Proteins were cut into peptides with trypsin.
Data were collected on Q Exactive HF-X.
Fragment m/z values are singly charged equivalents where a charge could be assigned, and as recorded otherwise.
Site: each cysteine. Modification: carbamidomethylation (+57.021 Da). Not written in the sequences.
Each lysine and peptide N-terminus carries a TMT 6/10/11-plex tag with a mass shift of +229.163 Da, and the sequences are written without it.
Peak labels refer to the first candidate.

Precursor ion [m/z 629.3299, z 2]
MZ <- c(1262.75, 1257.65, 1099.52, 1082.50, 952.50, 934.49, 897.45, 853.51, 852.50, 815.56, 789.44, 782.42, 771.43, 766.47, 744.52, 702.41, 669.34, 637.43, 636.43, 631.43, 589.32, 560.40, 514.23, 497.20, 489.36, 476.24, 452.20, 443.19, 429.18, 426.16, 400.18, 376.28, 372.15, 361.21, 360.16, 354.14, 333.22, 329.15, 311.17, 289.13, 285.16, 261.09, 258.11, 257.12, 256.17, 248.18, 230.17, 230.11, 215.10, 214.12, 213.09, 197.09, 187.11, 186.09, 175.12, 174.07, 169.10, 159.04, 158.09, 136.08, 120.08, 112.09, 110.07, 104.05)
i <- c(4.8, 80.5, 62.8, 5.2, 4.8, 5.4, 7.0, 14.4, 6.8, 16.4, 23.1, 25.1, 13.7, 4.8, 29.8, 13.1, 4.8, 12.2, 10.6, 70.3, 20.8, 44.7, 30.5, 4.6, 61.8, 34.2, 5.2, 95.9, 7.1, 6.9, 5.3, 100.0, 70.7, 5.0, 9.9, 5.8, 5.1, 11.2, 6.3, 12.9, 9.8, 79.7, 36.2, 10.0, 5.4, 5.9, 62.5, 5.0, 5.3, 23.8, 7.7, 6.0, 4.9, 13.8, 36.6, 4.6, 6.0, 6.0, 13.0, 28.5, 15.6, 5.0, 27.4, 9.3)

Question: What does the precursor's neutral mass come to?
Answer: Taking the proton mass 1.00728 off the m/z and then multiplying by 2 gives 1256.645 Da.

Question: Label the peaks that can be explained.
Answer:
104.05: Imm-M
112.09: Imm-R-NH3
136.08: Imm-Y
158.09: y1-NH3
175.12: y1
230.17: cleaved tag
289.13: y2-NH3
333.22: a1
361.21: b1
452.20: y3-NH3
476.24: b2
589.32: b3
669.34: y5
702.41: b4
771.43: b5-H2O
782.42: y6
789.44: b5
897.45: y7
934.49: b6-H2O
952.50: b6
1257.65: p

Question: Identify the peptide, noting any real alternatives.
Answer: MDILSYMR
P(correct): 0.99
Alternative assignments: n/a

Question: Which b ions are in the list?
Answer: b1, b2, b3, b4, b5 and b6.